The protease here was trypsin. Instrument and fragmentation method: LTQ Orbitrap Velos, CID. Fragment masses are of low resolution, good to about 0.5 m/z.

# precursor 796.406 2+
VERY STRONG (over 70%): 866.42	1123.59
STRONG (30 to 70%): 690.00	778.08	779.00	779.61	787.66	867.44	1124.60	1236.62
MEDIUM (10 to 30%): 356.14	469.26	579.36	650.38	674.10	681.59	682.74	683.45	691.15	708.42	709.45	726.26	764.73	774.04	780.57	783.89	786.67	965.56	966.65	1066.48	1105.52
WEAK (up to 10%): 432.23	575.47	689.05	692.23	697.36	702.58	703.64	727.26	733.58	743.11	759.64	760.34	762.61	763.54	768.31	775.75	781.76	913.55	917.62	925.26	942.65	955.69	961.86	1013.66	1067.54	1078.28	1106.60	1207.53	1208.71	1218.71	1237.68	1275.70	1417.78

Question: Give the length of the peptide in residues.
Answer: Its length is 15 residues.

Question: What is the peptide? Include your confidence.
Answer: LNQIGTVSEAFDAAR
Chance of being right: 0.99
Not ruled out: -

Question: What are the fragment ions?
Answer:
  866.42 y8
  1123.59 y11
  779.61 y7
  1124.60 y11 13C
  787.66 parent-H2O(2+)
  867.44 y8 13C
  1236.62 y12
  709.45 b7-NH3
  965.56 y9
  356.14 b3
  650.38 y6
  708.42 b7-H2O
  1105.52 y11-H2O
  579.36 y5
  1066.48 y10
  469.26 b4
  726.26 b7
  966.65 y9 13C
  780.57 y7 13C
  1067.54 y10 13C
  432.23 y4
  1013.66 b10
  1237.68 y12 13C
  942.65 b9
  1417.78 b14
  1275.70 b12
  1218.71 y12-H2O
  727.26 b7 13C

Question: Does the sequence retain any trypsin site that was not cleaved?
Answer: There are none.

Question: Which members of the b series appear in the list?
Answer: b3, b4, b7, b9, b10, b12 and b14.

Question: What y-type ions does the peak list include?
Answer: y4, y5, y6, y7, y8, y9, y10, y11 and y12.